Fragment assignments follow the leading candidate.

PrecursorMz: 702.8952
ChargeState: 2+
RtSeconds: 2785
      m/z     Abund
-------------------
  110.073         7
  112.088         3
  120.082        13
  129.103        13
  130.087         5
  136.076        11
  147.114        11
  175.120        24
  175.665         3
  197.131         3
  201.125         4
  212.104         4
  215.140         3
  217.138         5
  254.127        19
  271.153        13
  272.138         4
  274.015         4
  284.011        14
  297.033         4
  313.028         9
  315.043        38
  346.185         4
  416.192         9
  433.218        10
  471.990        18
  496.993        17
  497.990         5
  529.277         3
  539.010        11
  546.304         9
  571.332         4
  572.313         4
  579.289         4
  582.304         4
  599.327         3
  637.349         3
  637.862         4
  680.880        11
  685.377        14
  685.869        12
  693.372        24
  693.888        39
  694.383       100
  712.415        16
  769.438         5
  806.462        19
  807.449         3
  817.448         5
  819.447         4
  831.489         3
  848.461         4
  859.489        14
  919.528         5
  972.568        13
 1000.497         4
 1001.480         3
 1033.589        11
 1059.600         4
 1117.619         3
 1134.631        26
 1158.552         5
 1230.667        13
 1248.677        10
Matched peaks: 175.12 (y(1)) | 346.19 (y(3)) | 433.22 (y(4)) | 546.30 (y(5)) | 693.37 (y(6)) | 806.46 (y(7)) | 1033.59 (y(9)) | 1134.63 (y(10)) | 271.15 (b(2)) | 599.33 (b(5)) | 712.42 (b(6)) | 859.49 (b(7)) | 972.57 (b(8)) | 1059.60 (b(9)) | 1230.67 (b(11)) | 272.14 (y(2)-NH3) | 416.19 (y(4)-NH3) | 529.28 (y(5)-NH3) | 254.13 (b(2)-NH3) | 582.30 (b(5)-NH3) | 571.33 (a(5)) | 831.49 (a(7)) | 693.89 (p-H2O²⁺) | 694.38 (p-NH3²⁺) | 201.13 (internal LS) | 112.09 (Imm-R-NH3) | 120.08 (Imm-F)
Possible peptides:
1. NRTNLIFLSGNR [0.99]
Mods: none | Share of listed intensity explained: 59% | Bond coverage: 8 of 11

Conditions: Sample organism: Homo sapiens. The proteins were cleaved with trypsin. The technique used to fragment the peptides was HCD.